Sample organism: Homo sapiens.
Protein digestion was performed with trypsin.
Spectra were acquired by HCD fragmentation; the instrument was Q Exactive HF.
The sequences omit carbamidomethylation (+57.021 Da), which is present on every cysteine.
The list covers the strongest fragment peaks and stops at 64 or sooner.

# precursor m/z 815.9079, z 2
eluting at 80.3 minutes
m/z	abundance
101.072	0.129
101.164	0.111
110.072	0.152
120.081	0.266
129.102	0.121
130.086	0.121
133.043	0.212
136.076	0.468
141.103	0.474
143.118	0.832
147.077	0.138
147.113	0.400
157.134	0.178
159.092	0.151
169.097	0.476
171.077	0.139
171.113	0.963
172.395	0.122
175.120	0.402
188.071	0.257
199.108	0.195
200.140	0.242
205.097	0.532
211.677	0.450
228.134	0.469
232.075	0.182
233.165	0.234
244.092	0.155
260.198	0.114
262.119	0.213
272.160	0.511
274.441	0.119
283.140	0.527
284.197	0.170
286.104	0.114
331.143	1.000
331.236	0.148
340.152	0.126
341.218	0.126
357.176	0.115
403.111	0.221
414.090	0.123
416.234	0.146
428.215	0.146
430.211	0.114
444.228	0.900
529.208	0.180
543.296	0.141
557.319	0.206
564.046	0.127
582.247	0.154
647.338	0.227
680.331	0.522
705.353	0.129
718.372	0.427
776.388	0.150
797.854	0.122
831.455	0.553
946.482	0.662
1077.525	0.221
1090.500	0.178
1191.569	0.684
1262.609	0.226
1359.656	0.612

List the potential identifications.
AVTPANMDLANSDALK, 0.99

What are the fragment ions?
171.113 b2, 143.118 a2, 1191.569 y11, 946.482 y9, 1359.656 y13, 831.455 y8, 283.140 int. PAN, 680.331 y13 2+, 272.160 b3, 718.372 y7, 147.113 y1, 647.338 y6, 1262.609 y12, 1077.525 y10, 529.208 int. PANMD, 331.236 y3, 416.234 y8 2+, 129.102 y1-H2O, 130.086 y1-NH3, 260.198 y2

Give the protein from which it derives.
Dynamin-2 (DNM2, P50570), residues 173 to 188.

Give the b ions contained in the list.
b2 and b3.

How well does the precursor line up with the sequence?
Using the theoretical m/z of 815.9089, one obtains an error of -1.2 ppm.

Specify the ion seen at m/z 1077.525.
Peak at m/z 1077.525, assigned y10: the last 10 residues (MDLANSDALK), charge 1+.